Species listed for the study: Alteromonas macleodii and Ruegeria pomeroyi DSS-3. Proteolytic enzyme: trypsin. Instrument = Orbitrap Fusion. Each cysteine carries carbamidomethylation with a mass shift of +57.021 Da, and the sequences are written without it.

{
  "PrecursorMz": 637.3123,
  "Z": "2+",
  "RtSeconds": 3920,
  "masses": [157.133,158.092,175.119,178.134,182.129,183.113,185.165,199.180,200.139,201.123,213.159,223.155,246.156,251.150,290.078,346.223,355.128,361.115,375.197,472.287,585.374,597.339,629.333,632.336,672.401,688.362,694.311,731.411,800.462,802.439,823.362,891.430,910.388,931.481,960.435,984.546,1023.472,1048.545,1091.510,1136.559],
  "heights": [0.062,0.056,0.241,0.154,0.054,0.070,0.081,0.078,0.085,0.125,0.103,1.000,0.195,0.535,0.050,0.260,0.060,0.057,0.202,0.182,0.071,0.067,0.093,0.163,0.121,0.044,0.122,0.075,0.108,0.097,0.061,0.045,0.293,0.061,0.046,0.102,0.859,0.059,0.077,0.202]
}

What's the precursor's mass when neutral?
Using (m/z − 1.00728) × 2, the mass is 1272.610 Da.

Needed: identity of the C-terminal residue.
The residue is arginine (R).

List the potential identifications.
1. HILSEFGDEAR	99%

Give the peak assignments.
| m/z | ion |
|---|---|
| 158.092 | y1-17 |
| 175.119 | y1 |
| 183.113 | LS-18 internal |
| 201.123 | LS internal |
| 223.155 | a2 |
| 246.156 | y2 |
| 251.150 | b2 |
| 346.223 | b3-18 |
| 375.197 | y3 |
| 694.311 | y6 |
| 823.362 | y7 |
| 910.388 | y8 |
| 1023.472 | y9 |
| 1136.559 | y10 |

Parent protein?
HTH-type transcriptional regulator BetI (betI, Q5LUH2, Ruegeria pomeroyi), residues 65 to 75.

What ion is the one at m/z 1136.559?
m/z 1136.559 represents y10, namely the last 10 residues (ILSEFGDEAR), charge 1+.

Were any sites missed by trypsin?
Zero.